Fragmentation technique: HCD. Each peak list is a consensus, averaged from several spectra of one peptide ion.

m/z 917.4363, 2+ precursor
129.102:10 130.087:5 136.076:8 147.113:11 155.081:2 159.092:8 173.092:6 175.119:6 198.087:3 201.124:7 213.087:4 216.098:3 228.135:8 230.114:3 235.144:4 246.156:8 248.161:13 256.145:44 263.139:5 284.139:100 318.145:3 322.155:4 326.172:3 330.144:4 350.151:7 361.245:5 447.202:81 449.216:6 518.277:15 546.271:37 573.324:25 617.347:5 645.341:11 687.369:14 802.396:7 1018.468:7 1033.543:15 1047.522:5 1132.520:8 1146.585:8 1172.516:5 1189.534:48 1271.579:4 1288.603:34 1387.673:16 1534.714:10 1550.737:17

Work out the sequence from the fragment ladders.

Given a precursor m/z of 917.4363 and a charge of 2+, the neutral mass equals 1832.858 Da.

Stepping through the y ions from the C-terminus, beginning from water plus a proton (19.018):
y1 147.113: +128.095 = K
y2 248.161: +101.048 = T
y3 361.245: +113.084 = L/I
y5 573.324: +212.079 = a gap consistent with D + P
y6 687.369: +114.045 = N
y7 802.396: +115.027 = D
y9 1018.468: +216.072 = a gap consistent with D + T, or E + S
y10 1132.520: +114.052 = N
y11 1189.534: +57.014 = G
y12 1288.603: +99.069 = V
y13 1387.673: +99.070 = V
y14 1550.737: +163.064 = Y
Taking the last y ion from MH+ leaves 283.13 = a gap consistent with P + W

The b-ion series, read from the N-terminus, with a start of 1.007 (one proton):
b2 284.139: +283.132 = a gap consistent with P + W
b3 447.202: +163.063 = Y
b4 546.271: +99.069 = V
b5 645.341: +99.070 = V

Partial sequence: <283.132>YVVGN<216.072>DN<212.079>LTK. Any L could be I.

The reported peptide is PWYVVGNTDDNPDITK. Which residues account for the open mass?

The gap of 283.132 is PW, calculated 283.132.
The gap of 216.072 is TD, calculated 216.075.
The gap of 212.079 is PD, calculated 212.080.
Calculated mass 1832.858 Da; observed 1832.858 Da.

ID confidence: 0.99
Identified fragments:
  147.113 y1
  248.161 y2
  361.245 y3
  573.324 y5
  687.369 y6
  802.396 y7
  1018.468 y9
  1132.520 y10
  1189.534 y11
  1288.603 y12
  1387.673 y13
  1550.737 y14
  284.139 b2
  447.202 b3
  546.271 b4
  645.341 b5
  129.102 y1-H2O
  130.087 y1-NH3
  1172.516 y11-NH3
  1271.579 y12-NH3
  256.145 a2
  518.277 a4
  617.347 a5
  198.087 internal NT-H2O
  213.087 internal PD
  216.098 internal NT
  235.144 internal YV-CO
  263.139 internal YV
  322.155 internal WY-CO
  326.172 internal PDI
  350.151 internal WY
  449.216 internal WYV
  136.076 immonium Y
  159.092 immonium W